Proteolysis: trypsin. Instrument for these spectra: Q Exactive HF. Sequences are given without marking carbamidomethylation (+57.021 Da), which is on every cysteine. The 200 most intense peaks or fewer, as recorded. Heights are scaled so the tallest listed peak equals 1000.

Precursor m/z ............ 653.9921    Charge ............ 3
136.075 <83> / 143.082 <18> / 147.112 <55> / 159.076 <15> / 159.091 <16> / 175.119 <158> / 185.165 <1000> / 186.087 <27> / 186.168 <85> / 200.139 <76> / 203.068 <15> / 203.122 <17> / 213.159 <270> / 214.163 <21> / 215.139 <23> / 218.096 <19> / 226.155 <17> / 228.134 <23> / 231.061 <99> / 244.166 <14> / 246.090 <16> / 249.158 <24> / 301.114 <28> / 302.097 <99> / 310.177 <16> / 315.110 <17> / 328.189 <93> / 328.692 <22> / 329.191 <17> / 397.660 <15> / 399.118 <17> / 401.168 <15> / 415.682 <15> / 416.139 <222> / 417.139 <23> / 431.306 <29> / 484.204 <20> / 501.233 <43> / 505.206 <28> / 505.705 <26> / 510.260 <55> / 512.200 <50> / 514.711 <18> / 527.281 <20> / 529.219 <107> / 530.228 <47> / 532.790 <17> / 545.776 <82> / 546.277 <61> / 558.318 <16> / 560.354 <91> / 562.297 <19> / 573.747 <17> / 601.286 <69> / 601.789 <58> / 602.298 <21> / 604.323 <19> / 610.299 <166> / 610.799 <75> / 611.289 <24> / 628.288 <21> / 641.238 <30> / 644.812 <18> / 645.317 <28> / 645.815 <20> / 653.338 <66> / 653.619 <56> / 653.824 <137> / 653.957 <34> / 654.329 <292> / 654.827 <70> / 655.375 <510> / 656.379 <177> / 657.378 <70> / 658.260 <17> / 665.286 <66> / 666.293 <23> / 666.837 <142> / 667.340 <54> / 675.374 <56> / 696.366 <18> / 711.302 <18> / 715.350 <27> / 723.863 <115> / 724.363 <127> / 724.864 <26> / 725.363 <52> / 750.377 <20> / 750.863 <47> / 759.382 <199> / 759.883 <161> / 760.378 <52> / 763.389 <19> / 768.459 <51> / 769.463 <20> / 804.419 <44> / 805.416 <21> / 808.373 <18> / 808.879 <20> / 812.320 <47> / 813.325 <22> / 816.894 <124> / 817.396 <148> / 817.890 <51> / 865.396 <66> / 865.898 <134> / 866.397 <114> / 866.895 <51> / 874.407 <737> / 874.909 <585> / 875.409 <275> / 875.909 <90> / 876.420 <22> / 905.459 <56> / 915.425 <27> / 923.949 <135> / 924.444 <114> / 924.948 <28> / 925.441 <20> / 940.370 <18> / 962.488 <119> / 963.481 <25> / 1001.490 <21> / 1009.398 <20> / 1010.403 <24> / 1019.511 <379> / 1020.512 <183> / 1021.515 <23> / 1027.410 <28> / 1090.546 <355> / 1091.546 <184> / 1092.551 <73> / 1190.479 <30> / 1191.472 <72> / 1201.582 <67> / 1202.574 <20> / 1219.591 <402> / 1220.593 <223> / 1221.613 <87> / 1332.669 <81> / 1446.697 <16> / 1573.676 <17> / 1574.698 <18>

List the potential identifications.
LVDDANIEAGGTEDEKKR (99%)

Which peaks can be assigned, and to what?
159.08 int. GT
175.12 y1
185.17 a2
186.09 int. AN
186.17 a2 isotope
200.14 int. NI-CO
213.16 b2
214.16 b2 isotope
228.13 int. NI
231.06 int. DD
301.11 int. DAN
302.10 int. DDA
310.18 b3-H2O
328.19 b3
329.19 b3 isotope
401.17 int. VDDA
416.14 int. DDAN
417.14 int. DDAN isotope
431.31 y3
510.26 y9^2+
545.78 y10^2+
546.28 y10^2+ isotope
560.35 y4
601.29 y11-H2O^2+
601.79 y11-H2O^2+ isotope
610.30 y11^2+
610.80 y11^2+ isotope
628.29 b6
666.84 y12^2+
667.34 y12^2+ isotope
675.37 y5
715.35 y13-NH3^2+
723.86 y13^2+
724.36 y13^2+ isotope
724.86 y13^2+ 2nd isotope
750.38 y14-H2O^2+
750.86 y14-NH3^2+
759.38 y14^2+
759.88 y14^2+ isotope
760.38 y14^2+ 2nd isotope
804.42 y6
805.42 y6 isotope
808.37 y15-NH3^2+
808.88 y15-NH3^2+ isotope
816.89 y15^2+
817.40 y15^2+ isotope
817.89 y15^2+ 2nd isotope
865.40 y16-H2O^2+
865.90 y16-NH3^2+
866.40 y16-NH3^2+ isotope
866.90 y16-NH3^2+ 2nd isotope
874.41 y16^2+
874.91 y16^2+ isotope
875.41 y16^2+ 2nd isotope
875.91 y16^2+ 3rd isotope
905.46 y7
915.43 y17-NH3^2+
923.95 y17^2+
924.44 y17^2+ isotope
924.95 y17^2+ 2nd isotope
925.44 y17^2+ 3rd isotope
962.49 y8
1001.49 y9-H2O
1019.51 y9
1020.51 y9 isotope
1021.52 y9 2nd isotope
1090.55 y10
1091.55 y10 isotope
1092.55 y10 2nd isotope
1201.58 y11-H2O
1219.59 y11
1220.59 y11 isotope
1332.67 y12
1446.70 y13
Likely co-fragmented peptide: RYDTEM(ox)QSYIPPKGEK, 3+, precursor 653.32. Ions: y1 147.11, y6 655.38, b5 665.29, y7 768.46, b6 812.32, b8 1027.41, b9 1190.48